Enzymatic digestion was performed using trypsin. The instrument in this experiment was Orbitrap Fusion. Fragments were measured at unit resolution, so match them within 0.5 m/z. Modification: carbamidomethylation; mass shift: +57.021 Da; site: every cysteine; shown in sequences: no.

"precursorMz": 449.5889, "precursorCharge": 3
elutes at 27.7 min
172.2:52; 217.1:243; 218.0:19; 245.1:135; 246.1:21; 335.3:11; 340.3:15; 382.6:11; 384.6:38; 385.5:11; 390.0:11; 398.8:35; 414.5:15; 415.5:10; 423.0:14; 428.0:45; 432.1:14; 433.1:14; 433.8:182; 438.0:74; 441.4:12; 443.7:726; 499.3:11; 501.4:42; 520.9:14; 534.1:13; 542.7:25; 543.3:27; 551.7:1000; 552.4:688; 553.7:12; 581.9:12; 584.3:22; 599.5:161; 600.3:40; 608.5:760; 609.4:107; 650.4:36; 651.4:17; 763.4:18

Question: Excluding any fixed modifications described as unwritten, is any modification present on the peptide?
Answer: No, nothing to report.

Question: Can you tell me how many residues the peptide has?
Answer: The peptide is 11 residues long.

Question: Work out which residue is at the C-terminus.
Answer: That is lysine (K).

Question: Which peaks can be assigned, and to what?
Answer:
* 650.4 = y5
* 763.4 = y6 +L
* 501.4 = y8++ +TH
* 551.7 = y9++ +T
* 608.5 = y10++ +L
* 245.1 = b2 +ML
* 584.3 = b5 +TTH
* 398.8 = b7++ +LV
* 599.5 = y10-H2O++
* 217.1 = a2
* 443.7 = precursor-H2O+++
* 651.4 = y5 isotope

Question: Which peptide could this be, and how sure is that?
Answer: MLTTHLVLYQK
ID confidence: near certain, 99%
Alternatives: none found